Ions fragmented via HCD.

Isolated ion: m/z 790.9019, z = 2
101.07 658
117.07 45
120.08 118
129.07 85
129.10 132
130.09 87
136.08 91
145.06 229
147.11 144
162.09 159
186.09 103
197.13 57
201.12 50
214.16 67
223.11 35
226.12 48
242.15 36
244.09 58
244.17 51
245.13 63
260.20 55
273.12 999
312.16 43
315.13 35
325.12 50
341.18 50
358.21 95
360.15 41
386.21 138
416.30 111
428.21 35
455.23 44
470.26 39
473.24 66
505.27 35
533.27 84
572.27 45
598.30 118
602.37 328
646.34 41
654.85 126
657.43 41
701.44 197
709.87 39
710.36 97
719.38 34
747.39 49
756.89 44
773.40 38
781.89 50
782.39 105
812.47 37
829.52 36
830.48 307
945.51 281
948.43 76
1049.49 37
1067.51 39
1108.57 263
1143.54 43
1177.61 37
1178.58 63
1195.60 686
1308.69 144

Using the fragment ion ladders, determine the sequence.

Neutral precursor mass: 1579.789 Da, from m/z 790.9019 at charge 2+.

y ladder as read from the C-terminus, with water plus a proton (19.018) as the base:
y1 147.11: +128.09 = K
y2 260.20: +113.09 = L/I
y3 416.30: +156.10 = R
y ion 602.37: +186.07 = a mass that would fit W, or A + D, or E + G
y ion 701.44: +99.07 = V
y ion 830.48: +129.04 = E
y ion 945.51: +115.03 = D
y ion 1108.57: +163.06 = Y
y ion 1195.60: +87.03 = S
y ion 1308.69: +113.09 = L/I
Whole peptide (MH+) minus the last y ion: 272.11 = a stretch of undetermined residues

b series, N-terminal residue first, counted from a proton (1.007):
b2 145.06: +144.05 = a mass that would fit G + S
b3 273.12: +128.06 = Q
b4 386.21: +113.09 = L/I
b5 473.24: +87.03 = S

The steps fix [144.05 Da]QLSYDEV[186.07 Da]RLK, where a mass stands for residues that they leave open. Leu and Ile weigh the same, so both are written L.

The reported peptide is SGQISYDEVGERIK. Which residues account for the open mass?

144.05 Da is SG, whose residues add up to 144.053.
186.07 Da is GE, whose residues add up to 186.064.
Peptide mass: 1579.784 Da (calculated).

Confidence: 0.99
Matched peaks:
147.11	y1
260.20	y2
416.30	y3
602.37	y5
701.44	y6
830.48	y7
945.51	y8
1108.57	y9
1195.60	y10
598.30	y10++
1308.69	y11
654.85	y11++
747.39	y13++
145.06	b2
273.12	b3
386.21	b4
473.24	b5
129.10	y1-H2O
130.09	y1-NH3
812.47	y7-H2O
1178.58	y10-NH3
709.87	y12-H2O++
710.36	y12-NH3++
455.23	b5-H2O
117.07	a2
245.13	a3
358.21	a4
781.89	precursor-H2O++
782.39	precursor-NH3++
186.09	int GQ
201.12	int IS
214.16	int QI-CO
242.15	int QI
101.07	Q immonium
136.08	Y immonium